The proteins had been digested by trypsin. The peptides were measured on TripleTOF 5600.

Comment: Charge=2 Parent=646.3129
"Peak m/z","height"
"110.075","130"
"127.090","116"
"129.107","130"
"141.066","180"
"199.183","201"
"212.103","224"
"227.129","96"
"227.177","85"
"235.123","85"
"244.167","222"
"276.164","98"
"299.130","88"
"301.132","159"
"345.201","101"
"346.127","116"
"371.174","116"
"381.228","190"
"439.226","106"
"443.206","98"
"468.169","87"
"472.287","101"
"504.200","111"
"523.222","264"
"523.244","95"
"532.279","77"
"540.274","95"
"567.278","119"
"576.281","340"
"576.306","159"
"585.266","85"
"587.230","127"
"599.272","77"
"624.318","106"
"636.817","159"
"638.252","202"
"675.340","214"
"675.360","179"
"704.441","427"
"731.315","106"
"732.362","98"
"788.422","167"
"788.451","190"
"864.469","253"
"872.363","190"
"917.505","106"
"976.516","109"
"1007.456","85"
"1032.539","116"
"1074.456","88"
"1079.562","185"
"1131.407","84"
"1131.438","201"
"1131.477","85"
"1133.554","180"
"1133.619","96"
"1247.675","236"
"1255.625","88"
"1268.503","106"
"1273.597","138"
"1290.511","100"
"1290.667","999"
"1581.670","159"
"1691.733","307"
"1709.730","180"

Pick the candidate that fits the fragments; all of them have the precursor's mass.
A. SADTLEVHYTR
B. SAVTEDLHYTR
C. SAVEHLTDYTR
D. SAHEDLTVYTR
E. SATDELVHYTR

E fits best. b and y ions that find a matching peak: 6 for A, 5 for B, 4 for C, 4 for D and 8 for E.

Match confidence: 0.99
Fragment annotation:
141.07 → b2-H2O
276.16 → y2
439.23 → y3
504.20 → b5
567.28 → y9++
576.28 → y4
599.27 → b6-H2O
675.36 → y5
788.45 → y6
1133.55 → y9